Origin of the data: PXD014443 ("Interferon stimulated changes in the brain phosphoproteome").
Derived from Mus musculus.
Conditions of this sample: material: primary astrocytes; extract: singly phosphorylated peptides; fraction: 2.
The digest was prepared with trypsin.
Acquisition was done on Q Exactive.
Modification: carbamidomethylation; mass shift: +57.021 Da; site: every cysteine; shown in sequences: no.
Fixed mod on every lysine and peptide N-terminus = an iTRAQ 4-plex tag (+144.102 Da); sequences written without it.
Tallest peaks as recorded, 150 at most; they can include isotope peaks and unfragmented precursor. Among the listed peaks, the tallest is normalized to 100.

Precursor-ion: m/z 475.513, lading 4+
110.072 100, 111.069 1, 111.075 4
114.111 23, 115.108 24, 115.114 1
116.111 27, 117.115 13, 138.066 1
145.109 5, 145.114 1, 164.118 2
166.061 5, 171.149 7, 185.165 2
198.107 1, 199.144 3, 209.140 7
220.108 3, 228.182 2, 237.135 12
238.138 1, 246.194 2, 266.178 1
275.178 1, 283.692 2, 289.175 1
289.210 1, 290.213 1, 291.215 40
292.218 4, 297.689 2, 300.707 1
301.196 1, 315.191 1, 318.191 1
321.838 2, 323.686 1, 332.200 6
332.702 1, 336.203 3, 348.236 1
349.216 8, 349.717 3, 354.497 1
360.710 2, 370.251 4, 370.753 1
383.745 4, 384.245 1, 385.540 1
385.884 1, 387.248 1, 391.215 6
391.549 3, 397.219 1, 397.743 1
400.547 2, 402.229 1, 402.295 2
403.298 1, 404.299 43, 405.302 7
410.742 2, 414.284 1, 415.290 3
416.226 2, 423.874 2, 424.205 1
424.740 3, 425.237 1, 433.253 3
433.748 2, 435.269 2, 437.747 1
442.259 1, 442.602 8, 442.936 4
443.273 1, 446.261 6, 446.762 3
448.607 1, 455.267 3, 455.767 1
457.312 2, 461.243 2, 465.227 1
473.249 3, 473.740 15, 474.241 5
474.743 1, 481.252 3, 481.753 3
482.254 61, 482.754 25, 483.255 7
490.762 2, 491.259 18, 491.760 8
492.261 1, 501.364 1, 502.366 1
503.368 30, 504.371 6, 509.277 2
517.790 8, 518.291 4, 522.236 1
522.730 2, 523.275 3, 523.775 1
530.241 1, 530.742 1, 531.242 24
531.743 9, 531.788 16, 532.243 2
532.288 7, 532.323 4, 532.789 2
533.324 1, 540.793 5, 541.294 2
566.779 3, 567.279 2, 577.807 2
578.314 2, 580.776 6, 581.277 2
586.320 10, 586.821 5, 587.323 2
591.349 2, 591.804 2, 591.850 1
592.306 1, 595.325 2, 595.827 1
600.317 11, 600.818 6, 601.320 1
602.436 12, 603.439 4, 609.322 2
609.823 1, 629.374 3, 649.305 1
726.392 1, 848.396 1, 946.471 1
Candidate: RRHS(ph)GQDVHVVLK - 0.99
Mods: phosphorylation on S4
Molecular formula: C73[13C]6H136N27[15N]2O23P
Explained intensity: 70%
Organism: Mus musculus
Observed mass: 1898.023 Da
Peak identities: immonium H = 110.07, immonium H+i = 111.08, reporter ion = 114.11, reporter ion = 115.11, reporter ion = 115.11, reporter ion = 116.11, reporter ion = 117.12, tag ion = 145.11, int. VV-28 = 171.15, int. VV = 199.14, int. VH-28 = 209.14, int. VH = 237.14, int. VH+i = 238.14, b3-17^2 = 289.18, y1 = 291.22, y1+i = 292.22, b3^2 = 297.69, b4-98^2 = 332.20, b4-98^2+i = 332.70, int. VHV = 336.20, b7^3 = 354.50, b5-98^2 = 360.71, y5^2 = 370.25, y5^2+i = 370.75, y2 = 404.30, y2+i = 405.30, b6-98^2 = 424.74, b6-98^2+i = 425.24, int. VHVV = 435.27, b2 = 457.31, b7-98^2 = 482.25, b7-98^2+i = 482.75, b7-98^2+2i = 483.26, y3 = 503.37, y3+i = 504.37, b7-18^2 = 522.24, b7-17^2 = 522.73, b7^2 = 531.24, b7^2+i = 531.74, b8-98^2 = 531.79, b7^2+2i = 532.24, b8-98^2+i = 532.29, y8-18^2 = 532.32, b8-98^2+2i = 532.79, b8^2 = 580.78, b8^2+i = 581.28, b9-98^2 = 600.32, b9-98^2+i = 600.82, b9-98^2+2i = 601.32, y4 = 602.44, y4+i = 603.44, b9^2 = 649.31